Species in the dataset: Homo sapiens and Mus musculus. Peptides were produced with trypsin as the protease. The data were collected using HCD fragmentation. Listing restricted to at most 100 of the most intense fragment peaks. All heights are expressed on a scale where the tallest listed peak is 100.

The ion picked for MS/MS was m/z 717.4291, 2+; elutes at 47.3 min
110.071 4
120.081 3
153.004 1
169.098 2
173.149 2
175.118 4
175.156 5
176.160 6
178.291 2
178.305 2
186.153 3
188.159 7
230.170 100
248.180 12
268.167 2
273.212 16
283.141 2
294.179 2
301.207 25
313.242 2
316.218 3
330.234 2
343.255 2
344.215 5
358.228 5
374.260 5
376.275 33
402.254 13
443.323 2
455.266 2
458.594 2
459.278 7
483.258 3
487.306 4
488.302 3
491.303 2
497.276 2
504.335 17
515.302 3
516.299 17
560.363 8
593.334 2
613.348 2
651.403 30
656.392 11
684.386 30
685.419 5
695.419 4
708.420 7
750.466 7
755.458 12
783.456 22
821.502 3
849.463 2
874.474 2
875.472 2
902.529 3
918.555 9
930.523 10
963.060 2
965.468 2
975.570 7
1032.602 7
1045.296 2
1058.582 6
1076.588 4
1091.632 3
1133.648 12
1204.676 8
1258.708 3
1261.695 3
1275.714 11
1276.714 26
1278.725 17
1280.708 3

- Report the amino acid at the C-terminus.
  Lysine, written K.

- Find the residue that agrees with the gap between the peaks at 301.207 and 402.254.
  The gap is 101.047, which matches threonine (T), residue mass 101.048.

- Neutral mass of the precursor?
  By the relation M = (m/z − 1.00728) × 2, M is 1432.844 Da.

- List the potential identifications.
  [+229.1629]-ATGGPAVFQK[+229.1629] [near certain, 99%]

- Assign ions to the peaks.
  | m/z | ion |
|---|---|
| 120.08 | Imm-F |
| 169.10 | internal PA |
| 230.17 | tag ion |
| 268.17 | internal PAV |
| 273.21 | a1 |
| 283.14 | internal GGPA |
| 301.21 | b1 |
| 374.26 | a2 |
| 376.28 | y1 |
| 402.25 | b2 |
| 459.28 | b3 |
| 487.31 | y2-NH3 |
| 488.30 | a4 |
| 504.34 | y2 |
| 516.30 | b4 |
| 613.35 | b5 |
| 651.40 | y3 |
| 656.39 | a6 |
| 684.39 | b6 |
| 708.42 | precursor-H2O^2 |
| 750.47 | y4 |
| 755.46 | a7 |
| 783.46 | b7 |
| 821.50 | y5 |
| 902.53 | a8 |
| 918.56 | y6 |
| 930.52 | b8 |
| 1032.60 | y8 |
| 1058.58 | b9 |
| 1133.65 | y9 |

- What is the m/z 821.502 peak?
  The peak at m/z 821.502 is assigned to y5, which represents the last 5 residues (AVFQK), charge 1+.

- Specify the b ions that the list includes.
  b1, b2, b3, b4, b5, b6, b7, b8 and b9.

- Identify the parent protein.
  Serine/threonine-protein kinase BRSK2 (BRSK2, Q8IWQ3, Homo sapiens), residues 576 to 585 (shared; other genes: 1).

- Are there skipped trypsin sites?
  No missed sites.